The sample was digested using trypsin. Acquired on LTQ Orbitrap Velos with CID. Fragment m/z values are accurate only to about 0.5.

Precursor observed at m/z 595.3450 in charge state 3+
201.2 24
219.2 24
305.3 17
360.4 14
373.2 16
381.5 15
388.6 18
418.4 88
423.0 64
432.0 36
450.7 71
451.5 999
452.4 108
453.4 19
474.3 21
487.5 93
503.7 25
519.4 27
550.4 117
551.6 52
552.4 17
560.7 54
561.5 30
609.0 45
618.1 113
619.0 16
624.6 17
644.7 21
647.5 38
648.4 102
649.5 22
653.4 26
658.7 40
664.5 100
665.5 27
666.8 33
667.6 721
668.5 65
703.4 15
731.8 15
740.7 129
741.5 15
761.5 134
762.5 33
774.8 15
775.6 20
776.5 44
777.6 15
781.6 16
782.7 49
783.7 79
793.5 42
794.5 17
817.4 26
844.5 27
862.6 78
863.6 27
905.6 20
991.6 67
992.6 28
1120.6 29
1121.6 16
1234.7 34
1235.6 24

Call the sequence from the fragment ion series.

Neutral precursor mass: 1783.013 Da, from m/z 595.3450 at charge 3+.

We read the y series from the C-terminus, starting from water plus a proton (19.018):
y1 451.5: +432.5 = K(+304.21)
y2 550.4: +98.9 = V
y3 664.5: +114.1 = N
y4 793.5: +129.0 = E
From the last y ion to the whole peptide (MH+): 990.5 = a stretch that the mass alone does not identify

Here is the b series, read from the N-terminus and starting from a proton (1.007):
b1 418.4: +417.4 = L/I with the terminal +304.21
b2 519.4: +101.0 = T
b3 648.4: +129.0 = E
b4 761.5: +113.1 = L/I
b5 862.6: +101.1 = T
b6 991.6: +129.0 = E
b7 1120.6: +129.0 = E
b8 1234.7: +114.1 = N
Interval from the last b ion to the full peptide (MH+ less H2O): 531.3 = a gap consistent with K(+304.21) + V

The match is (+304.21)-ITELTEENVK(+304.21) (calculated mass 1783.019 Da). These steps cannot tell L from I.

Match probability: 99%
Matched peaks:
418.4 → b1
423.0 → b5-H2O++
432.0 → b5++
451.5 → y1
452.4 → y1 13C
487.5 → b6-H2O++
519.4 → b2
550.4 → y2
551.6 → y2 13C
609.0 → b8-H2O++
618.1 → b8++
647.5 → y3-NH3
648.4 → b3
649.5 → b3 13C
664.5 → y3
665.5 → y3 13C
667.6 → b9++
761.5 → b4
762.5 → b4 13C
775.6 → y4-H2O
776.5 → y4-NH3
777.6 → y4-NH3 13C
793.5 → y4
794.5 → y4 13C
862.6 → b5
863.6 → b5 13C
905.6 → y5-NH3
991.6 → b6
992.6 → b6 13C
1120.6 → b7
1121.6 → b7 13C
1234.7 → b8
1235.6 → b8 13C